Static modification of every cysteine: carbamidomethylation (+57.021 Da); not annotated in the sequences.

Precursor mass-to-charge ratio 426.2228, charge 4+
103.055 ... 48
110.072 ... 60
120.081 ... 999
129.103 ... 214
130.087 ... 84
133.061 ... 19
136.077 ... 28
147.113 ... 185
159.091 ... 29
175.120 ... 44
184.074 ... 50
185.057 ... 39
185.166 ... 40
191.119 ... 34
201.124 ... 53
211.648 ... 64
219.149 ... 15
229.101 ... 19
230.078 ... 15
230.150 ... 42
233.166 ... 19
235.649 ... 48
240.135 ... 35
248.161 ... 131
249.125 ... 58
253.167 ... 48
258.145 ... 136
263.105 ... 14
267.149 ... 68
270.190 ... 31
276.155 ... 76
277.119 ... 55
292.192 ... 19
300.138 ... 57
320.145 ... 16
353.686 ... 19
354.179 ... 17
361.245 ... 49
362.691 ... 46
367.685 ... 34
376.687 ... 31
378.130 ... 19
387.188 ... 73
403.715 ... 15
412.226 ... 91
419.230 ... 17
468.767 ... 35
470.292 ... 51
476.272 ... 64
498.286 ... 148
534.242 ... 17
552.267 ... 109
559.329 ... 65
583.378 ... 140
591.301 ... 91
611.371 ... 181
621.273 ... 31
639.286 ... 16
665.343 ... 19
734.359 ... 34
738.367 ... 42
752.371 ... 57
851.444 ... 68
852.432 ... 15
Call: DNGKHSLVIFDDLTK
Probability: 90%
Other possibilities: -
Modifications: none
Elemental formula: C75H120N20O25
Precursor error: -6.6 ppm
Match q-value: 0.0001
Organism: Neurospora crassa
Labelled peaks: 110.072 immonium H | 120.081 immonium F | 129.103 y1-H2O | 130.087 y1-NH3 | 147.113 y1 | 201.124 internal-SL | 230.078 b2 | 230.150 y2-H2O | 248.161 y2 | 263.105 internal-FD | 320.145 b6^2 | 361.245 y3 | 367.685 b7-H2O^2 | 376.687 b7^2 | 378.130 internal-FDD | 476.272 y4 | 534.242 b5-H2O | 591.301 y5 | 621.273 b6-H2O | 639.286 b6 | 734.359 b7-H2O | 738.367 y6 | 752.371 b7 | 851.444 b8

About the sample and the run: The specimen is from Neurospora crassa. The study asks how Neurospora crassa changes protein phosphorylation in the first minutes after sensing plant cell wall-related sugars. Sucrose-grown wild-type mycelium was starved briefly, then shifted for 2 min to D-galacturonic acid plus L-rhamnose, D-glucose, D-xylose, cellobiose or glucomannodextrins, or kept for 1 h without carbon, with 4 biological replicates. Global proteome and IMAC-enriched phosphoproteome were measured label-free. Recorded for this sample: strain: FGSC 2489; genotype: wild type; medium: Vogel's salts, pre-grown on 2% sucrose; treatment: D-xylose; dose: 2 mM; time: 2 minute. Proteins were proteolysed with trypsin. The mass spectrometer used for acquisition was Q Exactive.